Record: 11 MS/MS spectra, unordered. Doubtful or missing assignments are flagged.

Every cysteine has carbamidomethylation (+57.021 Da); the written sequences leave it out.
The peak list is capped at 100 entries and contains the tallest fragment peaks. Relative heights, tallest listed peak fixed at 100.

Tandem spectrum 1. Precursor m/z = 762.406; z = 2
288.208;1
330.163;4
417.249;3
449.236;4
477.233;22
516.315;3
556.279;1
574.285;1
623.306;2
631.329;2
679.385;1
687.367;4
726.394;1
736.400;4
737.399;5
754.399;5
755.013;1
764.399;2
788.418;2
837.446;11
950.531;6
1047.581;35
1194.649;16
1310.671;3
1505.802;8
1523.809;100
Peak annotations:
288.208 → y(2)
417.249 → y(3)
516.315 → y(4)
679.385 → y(5)
736.400 → y(6)
837.446 → y(7)
950.531 → y(8)
1047.581 → y(9)
1194.649 → y(10)
330.163 → b(2)
477.233 → b(3)
574.285 → b(4)
687.367 → b(5)
788.418 → b(6)
556.279 → b(4)-18
449.236 → a(3)
1523.809 → precursor
Match: K[hydroxyisobutyryl]DFPLTGYVELR, probability 0.90
PTMs: hydroxyisobutyrylation on K1
Source protein: NADH dehydrogenase [ubiquinone] iron-sulfur protein 3, mitochondrial (Ndufs3, Q9DCT2)
Order not shown by the fragments: K1-D2, L11-R12

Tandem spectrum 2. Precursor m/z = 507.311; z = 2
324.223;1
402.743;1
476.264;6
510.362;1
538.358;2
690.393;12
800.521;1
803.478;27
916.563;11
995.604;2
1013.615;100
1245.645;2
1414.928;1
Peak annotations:
476.264 → y(4)
690.393 → y(5)
803.478 → y(6)
916.563 → y(7)
324.223 → b(3)
538.358 → b(4)
510.362 → a(4)
1013.615 → precursor
Match: PLLK[hydroxyisobutyryl]AVMR, probability 0.90
PTMs: hydroxyisobutyrylation on K4
Source protein: Elongation factor 2 (Eef2, P58252)
Order not shown by the fragments: A5-R8

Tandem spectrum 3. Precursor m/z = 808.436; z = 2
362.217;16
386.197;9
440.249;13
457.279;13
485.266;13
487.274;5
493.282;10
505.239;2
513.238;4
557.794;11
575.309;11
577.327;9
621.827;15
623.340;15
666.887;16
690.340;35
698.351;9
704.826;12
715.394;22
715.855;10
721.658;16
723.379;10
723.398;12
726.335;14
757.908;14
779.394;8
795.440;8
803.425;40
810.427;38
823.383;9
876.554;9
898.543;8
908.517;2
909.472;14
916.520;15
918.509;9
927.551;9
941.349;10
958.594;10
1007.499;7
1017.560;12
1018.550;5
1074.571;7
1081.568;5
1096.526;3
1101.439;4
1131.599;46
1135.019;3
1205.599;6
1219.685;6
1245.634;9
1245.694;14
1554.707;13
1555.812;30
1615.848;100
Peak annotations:
575.309 → y(4)
690.340 → y(5)
803.425 → y(6)
916.520 → y(7)
1017.560 → y(8)
1131.599 → y(9)
723.379 → y(12)^2+
485.266 → b(5)
557.794 → y(9)-17^2+
795.440 → b(8)-18
908.517 → b(9)-18
457.279 → a(5)
Match: AVSNINTLLDK[hydroxyisobutyryl]ADR, probability 0.90
PTMs: hydroxyisobutyrylation on K11
Source protein: E3 ubiquitin-protein ligase UBR4 (Ubr4, A2AN08)
Order not shown by the fragments: A1-V2, S3-I5, K11-R14

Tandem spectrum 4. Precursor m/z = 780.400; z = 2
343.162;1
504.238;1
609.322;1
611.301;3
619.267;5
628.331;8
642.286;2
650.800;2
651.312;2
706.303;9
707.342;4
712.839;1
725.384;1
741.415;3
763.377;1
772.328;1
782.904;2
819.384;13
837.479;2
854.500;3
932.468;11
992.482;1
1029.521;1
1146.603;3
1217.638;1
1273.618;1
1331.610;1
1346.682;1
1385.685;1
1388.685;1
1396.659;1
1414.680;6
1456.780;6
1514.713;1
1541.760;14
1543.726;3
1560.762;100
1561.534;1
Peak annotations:
504.238 → y(4)
619.267 → y(5)
706.303 → y(6)
819.384 → y(7)
932.468 → y(8)
1146.603 → y(9)
1217.638 → y(10)
609.322 → y(10)^2+
343.162 → b(3)
628.331 → b(5)
741.415 → b(6)
854.500 → b(7)
707.342 → b(12)^2+
611.301 → b(5)-17
837.479 → b(7)-17
1396.659 → b(12)-17
Match: LDNAK[hydroxyisobutyryl]LLSDQNDK, probability 0.90
PTMs: hydroxyisobutyrylation on K5
Source protein: Lamin-B2 (Lmnb2, P21619)
Order not shown by the fragments: L1-N3, Q10-D12

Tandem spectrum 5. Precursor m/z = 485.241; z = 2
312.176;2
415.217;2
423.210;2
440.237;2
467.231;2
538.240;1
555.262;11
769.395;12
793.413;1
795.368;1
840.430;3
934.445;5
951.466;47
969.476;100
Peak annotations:
312.176 → y(2)
440.237 → y(3)
555.262 → y(4)
769.395 → y(5)
840.430 → y(6)
415.217 → b(3)
795.368 → b(6)
423.210 → y(3)-17
538.240 → y(4)-17
969.476 → precursor
Match: EAK[hydroxyisobutyryl]DQHR, probability 0.90
PTMs: hydroxyisobutyrylation on K3
Source protein: Glucosidase 2 subunit beta (Prkcsh, O08795)
Order not shown by the fragments: none

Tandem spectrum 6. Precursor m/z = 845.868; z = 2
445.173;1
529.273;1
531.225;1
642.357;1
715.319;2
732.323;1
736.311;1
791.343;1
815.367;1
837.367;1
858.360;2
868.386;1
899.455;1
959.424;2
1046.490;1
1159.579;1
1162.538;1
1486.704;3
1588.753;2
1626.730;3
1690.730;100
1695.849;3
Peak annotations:
858.360 → y(6)
959.424 → y(7)
445.173 → b(4)
732.323 → b(7)
815.367 → b(8)-18
837.367 → precursor-17^2+
1690.730 → precursor
Match: PSEMTSVTAWM[Oxidation]FCK, probability 0.60

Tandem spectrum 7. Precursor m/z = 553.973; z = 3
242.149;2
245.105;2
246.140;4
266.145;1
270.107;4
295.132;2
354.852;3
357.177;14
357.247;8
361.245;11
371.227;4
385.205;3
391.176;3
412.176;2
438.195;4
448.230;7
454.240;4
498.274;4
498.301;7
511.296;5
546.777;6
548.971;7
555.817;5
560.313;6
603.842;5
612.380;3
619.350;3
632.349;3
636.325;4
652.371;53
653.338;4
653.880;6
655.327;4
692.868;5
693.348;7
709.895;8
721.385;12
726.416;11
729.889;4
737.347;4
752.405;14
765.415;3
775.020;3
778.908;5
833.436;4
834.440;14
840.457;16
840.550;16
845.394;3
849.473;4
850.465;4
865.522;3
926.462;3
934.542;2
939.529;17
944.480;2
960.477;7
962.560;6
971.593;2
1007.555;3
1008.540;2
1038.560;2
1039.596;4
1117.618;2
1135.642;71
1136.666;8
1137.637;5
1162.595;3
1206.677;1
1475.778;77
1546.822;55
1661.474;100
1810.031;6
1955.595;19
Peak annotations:
361.245 → y(2)
498.301 → y(3)
726.416 → y(5)
840.457 → y(6)
939.529 → y(7)
1135.642 → y(9)
1206.677 → y(10)
603.842 → y(10)^2+
652.371 → y(11)^2+
709.895 → y(12)^2+
1475.778 → y(13)
1546.822 → y(14)
242.149 → b(3)
357.177 → b(4)
721.385 → b(8)
1162.595 → b(12)
511.296 → y(8)-17^2+
1117.618 → y(9)-18
729.889 → y(13)-17^2+
270.107 → internal-GDP
Match: LAGDPAPVVNDIHK[hydroxyisobutyryl]K, probability 0.90
PTMs: hydroxyisobutyrylation on K14
Order not shown by the fragments: P7-V8, D11-I12, K14-K15

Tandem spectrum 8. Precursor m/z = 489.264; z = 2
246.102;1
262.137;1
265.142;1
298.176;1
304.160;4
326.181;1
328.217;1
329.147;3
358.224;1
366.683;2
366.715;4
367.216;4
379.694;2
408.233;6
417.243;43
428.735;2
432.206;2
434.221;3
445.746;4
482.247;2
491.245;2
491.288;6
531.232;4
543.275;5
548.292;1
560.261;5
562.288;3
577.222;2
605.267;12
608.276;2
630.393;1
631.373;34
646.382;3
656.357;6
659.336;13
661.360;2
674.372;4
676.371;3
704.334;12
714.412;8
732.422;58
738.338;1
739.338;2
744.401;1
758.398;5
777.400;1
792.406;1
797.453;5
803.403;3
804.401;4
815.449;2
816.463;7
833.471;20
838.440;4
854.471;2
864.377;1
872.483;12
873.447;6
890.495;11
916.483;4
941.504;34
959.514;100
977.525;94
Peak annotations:
304.160 → y(2)
417.243 → y(3)
631.373 → y(4)
732.422 → y(5)
366.715 → y(5)^2+
833.471 → y(6)
890.495 → y(7)
445.746 → y(7)^2+
674.372 → b(6)
803.403 → b(7)
714.412 → y(5)-18
815.449 → y(6)-18
408.233 → y(6)-18^2+
872.483 → y(7)-18
329.147 → b(4)-18
543.275 → b(5)-18
656.357 → b(6)-18
977.525 → precursor
Match: SGTTK[hydroxyisobutyryl]IER, probability 0.90
PTMs: hydroxyisobutyrylation on K5
Order not shown by the fragments: none

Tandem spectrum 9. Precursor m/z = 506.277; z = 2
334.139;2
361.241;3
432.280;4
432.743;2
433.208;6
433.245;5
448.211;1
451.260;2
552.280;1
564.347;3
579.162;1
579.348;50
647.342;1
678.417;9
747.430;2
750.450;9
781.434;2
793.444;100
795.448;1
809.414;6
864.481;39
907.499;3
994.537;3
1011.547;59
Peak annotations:
361.241 → y(2)
432.280 → y(3)
579.348 → y(4)
678.417 → y(5)
793.444 → y(6)
864.481 → y(7)
432.743 → y(7)^2+
334.139 → b(3)
433.208 → b(4)
1011.547 → precursor
433.245 → internal-FAK[hydroxyisobutyryl]
Match: FADVFAK[hydroxyisobutyryl]K, probability 0.80; FADVFAKK[hydroxyisobutyryl], probability 0.10
The peaks do not settle the modification site.
Source protein: Alpha-methylacyl-CoA racemase (Amacr, O09174)

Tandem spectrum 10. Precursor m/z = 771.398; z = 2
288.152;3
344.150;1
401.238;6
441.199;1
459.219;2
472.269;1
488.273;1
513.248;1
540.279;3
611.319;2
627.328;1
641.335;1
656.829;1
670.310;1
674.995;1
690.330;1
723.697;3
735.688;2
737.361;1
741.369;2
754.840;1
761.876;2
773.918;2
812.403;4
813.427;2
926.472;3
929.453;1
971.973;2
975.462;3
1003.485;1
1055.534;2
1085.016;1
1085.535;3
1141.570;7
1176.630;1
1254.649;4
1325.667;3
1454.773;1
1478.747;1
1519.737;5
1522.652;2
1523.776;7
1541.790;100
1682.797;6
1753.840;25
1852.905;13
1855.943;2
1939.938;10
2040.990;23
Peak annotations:
926.472 → y(8)
1141.570 → y(10)
1254.649 → y(11)
1454.773 → y(12)
288.152 → b(2)
401.238 → b(3)
488.273 → b(4)
1541.790 → precursor
Match: SK[Lactyl]LSQNNFALGYK, probability 0.40

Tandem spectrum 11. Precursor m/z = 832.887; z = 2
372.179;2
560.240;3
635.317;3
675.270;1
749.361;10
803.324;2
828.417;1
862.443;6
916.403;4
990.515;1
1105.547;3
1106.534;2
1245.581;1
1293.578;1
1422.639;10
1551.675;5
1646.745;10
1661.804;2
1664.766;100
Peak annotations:
635.317 → y(4)
749.361 → y(5)
862.443 → y(6)
990.515 → y(7)
1105.547 → y(8)
1293.578 → y(10)
1422.639 → y(11)
1551.675 → y(12)
372.179 → b(3)
560.240 → b(5)
675.270 → b(6)
803.324 → b(7)
916.403 → b(8)
1664.766 → precursor
Match: IEEGMDQINK[hydroxyisobutyryl]DMR, probability 0.90
PTMs: hydroxyisobutyrylation on K10
Source protein: Synaptosomal-associated protein 23 (Snap23, O09044)
Order not shown by the fragments: G4-M5, K10-R13

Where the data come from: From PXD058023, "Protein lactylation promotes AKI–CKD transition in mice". The sample material stems from Mus musculus. Proteolytic enzyme: trypsin. Spectra were acquired on timsTOF Pro. Fragments with a clear isotope pattern were recalculated as singly charged ions.